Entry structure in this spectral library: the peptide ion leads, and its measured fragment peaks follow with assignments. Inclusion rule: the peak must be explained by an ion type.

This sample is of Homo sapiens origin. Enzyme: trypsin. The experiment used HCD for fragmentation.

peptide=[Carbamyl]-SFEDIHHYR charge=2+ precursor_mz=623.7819
612.299/1000 <y4>
475.240/876 <y3>
615.268/694 <precursor-17(2+)>
840.409/546 <y6>
969.451/447 <y7>
338.181/437 <y2>
725.382/366 <y5>
558.764/307 <y8(2+)>
260.102/243 <b2-18>
363.195/213 <y5(2+)>
485.231/190 <y7(2+)>
420.708/187 <y6(2+)>
306.653/178 <y4(2+)>
392.144/172 <int. FED>
522.179/167 <b4>
772.317/98 <b6>
614.771/76 <precursor-18(2+)>
823.383/73 <y6-17>
277.118/73 <int. FE>
407.152/72 <b3>
951.440/70 <y7-18>
1116.529/58 <y8>
595.275/51 <y4-17>
301.130/47 <int. HY>
Probability: 99%

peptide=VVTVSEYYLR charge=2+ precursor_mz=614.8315
1030.520/1000 <y8>
830.403/815 <y6>
171.149/598 <a2>
199.144/348 <b2>
929.472/280 <y7>
173.128/254 <int. VT-28>
282.181/194 <b3-18>
300.191/141 <b3>
201.123/122 <int. VT>
743.370/117 <y5>
175.119/73 <y1>
381.250/57 <b4-18>
1129.589/51 <y9>
556.292/47 <y9-18(2+)>
451.266/46 <y3>
605.827/38 <precursor-18(2+)>
288.203/34 <y2>
1012.516/24 <y8-18>
183.113/23 <int. VT-18>
506.760/22 <y8-18(2+)>
597.308/22 <y4-17>
288.157/20 <int. TVS>
812.390/19 <y6-18>
813.377/18 <y6-17>
136.076/18 <imm Y>
380.143/17 <int. SEY>
434.237/16 <y3-17>
217.081/12 <int. SE>
271.175/12 <y2-17>
327.135/11 <int. YY>
1111.571/11 <y9-18>
187.108/10 <int. VS>
Probability: 99%

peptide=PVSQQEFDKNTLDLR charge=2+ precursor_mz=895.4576
288.203/1000 <y2>
797.397/414 <y13(2+)>
859.501/202 <y7>
1502.721/180 <b13>
1250.640/180 <y10>
1121.587/168 <y9>
731.409/146 <y6>
175.119/145 <y1>
974.533/131 <y8>
169.134/122 <a2>
886.956/118 <precursor-17(2+)>
1378.692/98 <y11>
931.417/97 <b8>
197.128/94 <b2>
403.229/89 <y3>
1361.682/81 <y11-17>
1593.806/80 <y13>
886.448/75 <precursor-18(2+)>
540.279/70 <b5>
846.931/70 <y14(2+)>
216.098/68 <int. SQ>
669.322/65 <b6>
412.222/59 <b4>
284.159/36 <b3>
641.328/33 <a6>
1485.701/32 <b13-17>
745.375/31 <y12-17(2+)>
681.338/28 <y11-17(2+)>
788.895/27 <y13-17(2+)>
271.176/27 <y2-17>
Probability: 99%

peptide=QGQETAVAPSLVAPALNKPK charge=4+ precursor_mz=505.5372
767.482/1000 <y7>
838.515/672 <y8>
615.274/479 <b6>
298.176/422 <int. PSL>
185.092/411 <int. PS>
468.283/372 <int. PSLVA>
280.166/368 <int. PSL-18>
937.584/355 <y9>
597.262/334 <b6-18>
524.321/284 <int. PALNK>
526.232/280 <b5-18>
397.245/278 <int. PSLV>
167.082/268 <int. PS-18>
244.166/265 <y2>
147.113/261 <y1>
599.392/223 <y5>
384.244/212 <y7(2+)>
297.120/209 <b3-17>
486.304/205 <y4>
169.097/202 <int. AP>
598.257/194 <b6-17>
201.124/184 <int. SL>
670.431/172 <y6>
714.345/167 <b7>
141.102/157 <int. AP-28>
173.129/156 <int. SL-28>
143.118/149 <int. AV-28>
157.097/146 <int. PS-28>
617.880/133 <y12(2+)>
243.146/128 <int. NK>
171.113/126 <int. AV>
696.333/123 <b7-18>
1137.704/117 <y11>
300.193/115 <y5(2+)>
186.087/114 <b2>
697.322/104 <b7-17>
396.225/98 <int. PALN>
372.264/98 <y3>
238.119/96 <int. APS-18>
228.135/94 <int. LN>
314.149/93 <b3>
256.130/92 <int. APS>
Probability: 99%

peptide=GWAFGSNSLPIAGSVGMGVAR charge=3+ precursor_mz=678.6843
590.310/1000 <y6>
833.430/741 <y9>
904.467/735 <y10>
1114.607/697 <y12>
244.110/575 <b2>
175.119/416 <y1>
315.145/293 <b3>
159.092/263 <imm W>
402.247/217 <y4>
246.156/214 <y2>
689.373/203 <y7>
533.292/187 <y5>
216.114/186 <a2>
329.181/186 <int. IAGS>
359.174/186 <int. MGVA>
282.181/179 <int. PIA>
776.412/171 <y8>
228.135/164 <int. GVA>
246.090/152 <int. GMG>
903.405/127 <b9-17>
Probability: 90%